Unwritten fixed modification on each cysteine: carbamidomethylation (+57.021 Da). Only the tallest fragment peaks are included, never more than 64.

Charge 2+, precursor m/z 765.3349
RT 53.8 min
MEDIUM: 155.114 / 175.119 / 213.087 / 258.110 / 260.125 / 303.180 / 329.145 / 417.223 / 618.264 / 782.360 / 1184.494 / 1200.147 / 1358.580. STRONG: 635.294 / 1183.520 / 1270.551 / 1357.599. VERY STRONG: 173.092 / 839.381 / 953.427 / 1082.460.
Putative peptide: TASSTENGFW(diox)NQR
Assignment confidence: very likely
Theoretical neutral mass: 1528.6542 Da
Intensity explained: 78%
Backbone bonds with an ion: 11 of 12
Protein: Apolipoprotein B-100 (BV898_00099, A0A1W0XEP6)
Protein positions: 1708-1720
Organism: Hypsibius exemplaris
Neutral mass: 1528.655 Da
Order not shown by the fragments: T1-A2
Ions assigned: 173.092: b2, 175.119: y1, 260.125: b3, 303.180: y2, 329.145: b4-18, 417.223: y3, 618.264: y4-17, 635.294: y4, 782.360: y5, 839.381: y6, 953.427: y7, 1082.460: y8, 1183.520: y9, 1270.551: y10

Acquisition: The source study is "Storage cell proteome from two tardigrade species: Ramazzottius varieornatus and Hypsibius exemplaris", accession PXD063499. The study's record names Ramazzottius varieornatus and Hypsibius exemplaris. Storage cells from 100 starved adults per replicate isolated in HBSS, filtered (35 µm), processed with iST kit (lysis, trypsin digestion); nanoLC C18 120 min gradient, Orbitrap Exploris 480 with FAIMS (CV -45/-60), DDA HCD. Experimental condition: material: storage cells; treatment: starved 48 h. Protease: trypsin. The mass spectrometer used was Orbitrap Exploris 480, with HCD as the fragmentation method.